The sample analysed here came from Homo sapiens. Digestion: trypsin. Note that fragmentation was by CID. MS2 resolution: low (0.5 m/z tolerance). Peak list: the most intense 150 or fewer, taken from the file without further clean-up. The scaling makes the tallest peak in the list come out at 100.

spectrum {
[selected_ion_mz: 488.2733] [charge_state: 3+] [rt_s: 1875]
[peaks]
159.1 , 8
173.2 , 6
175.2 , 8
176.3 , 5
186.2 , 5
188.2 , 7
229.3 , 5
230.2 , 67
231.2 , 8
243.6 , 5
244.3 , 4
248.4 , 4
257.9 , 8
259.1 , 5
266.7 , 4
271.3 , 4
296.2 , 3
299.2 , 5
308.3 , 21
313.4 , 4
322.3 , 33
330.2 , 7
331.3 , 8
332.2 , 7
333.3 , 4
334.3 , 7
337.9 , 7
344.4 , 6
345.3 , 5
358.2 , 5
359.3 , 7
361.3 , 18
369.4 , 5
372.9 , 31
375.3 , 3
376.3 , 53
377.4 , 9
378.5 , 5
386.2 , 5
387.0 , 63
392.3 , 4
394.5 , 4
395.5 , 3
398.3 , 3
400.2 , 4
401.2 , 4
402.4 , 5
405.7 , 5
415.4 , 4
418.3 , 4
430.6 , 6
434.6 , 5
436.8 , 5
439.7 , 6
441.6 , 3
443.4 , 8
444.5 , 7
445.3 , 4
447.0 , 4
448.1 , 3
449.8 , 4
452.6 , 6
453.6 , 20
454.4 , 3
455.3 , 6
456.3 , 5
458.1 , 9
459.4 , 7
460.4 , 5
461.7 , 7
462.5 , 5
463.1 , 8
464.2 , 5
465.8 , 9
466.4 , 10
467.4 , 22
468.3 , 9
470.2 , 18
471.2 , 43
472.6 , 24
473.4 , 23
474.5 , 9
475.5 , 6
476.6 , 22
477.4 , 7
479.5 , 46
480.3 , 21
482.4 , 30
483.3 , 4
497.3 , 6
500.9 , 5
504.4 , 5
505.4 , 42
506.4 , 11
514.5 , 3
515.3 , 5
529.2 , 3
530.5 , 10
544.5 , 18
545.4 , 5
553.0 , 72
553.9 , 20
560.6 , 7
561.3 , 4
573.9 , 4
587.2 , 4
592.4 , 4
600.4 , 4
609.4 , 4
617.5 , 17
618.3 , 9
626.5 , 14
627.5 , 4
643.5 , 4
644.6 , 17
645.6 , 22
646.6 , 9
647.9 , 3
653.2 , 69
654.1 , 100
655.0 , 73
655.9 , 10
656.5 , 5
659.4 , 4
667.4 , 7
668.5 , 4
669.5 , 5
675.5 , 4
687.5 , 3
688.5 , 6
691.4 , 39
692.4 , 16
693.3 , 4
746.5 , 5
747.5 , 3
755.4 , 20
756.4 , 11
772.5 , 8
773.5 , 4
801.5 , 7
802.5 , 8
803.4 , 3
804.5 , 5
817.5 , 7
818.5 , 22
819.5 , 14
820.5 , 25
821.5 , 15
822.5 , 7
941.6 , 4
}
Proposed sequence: (tmt)-RQEEWEK(tmt) (95%)
PTMs: a TMT 6/10/11-plex tag on the N-terminus and a TMT 6/10/11-plex tag on K7
Molecular formula: C59[13C]8H105N15[15N]2O19
Calculated monoisotopic mass: 1461.7982 Da
Precursor mass error: -0.1 ppm
Intensity explained: 24%
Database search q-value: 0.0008
Protein: PSME3-interacting protein (PSME3IP1, Q9GZU8)
Observed mass: 1461.798 Da
Order taken from the database: R1-Q2
Fragment matches: 159.1 is imm(W); 257.9 is b_2(2+); 322.3 is b_3(2+); 376.3 is y_1; 377.4 is y_1 M+1; 387.0 is b_4(2+); 479.5 is b_5(2+); 482.4 is prec-H2O(3+); 505.4 is y_2; 506.4 is y_2 M+1; 544.5 is b_6(2+); 643.5 is b_3; 691.4 is y_3; 692.4 is y_3 M+1; 772.5 is b_4; 773.5 is b_4 M+1; 820.5 is y_4; 821.5 is y_4 M+1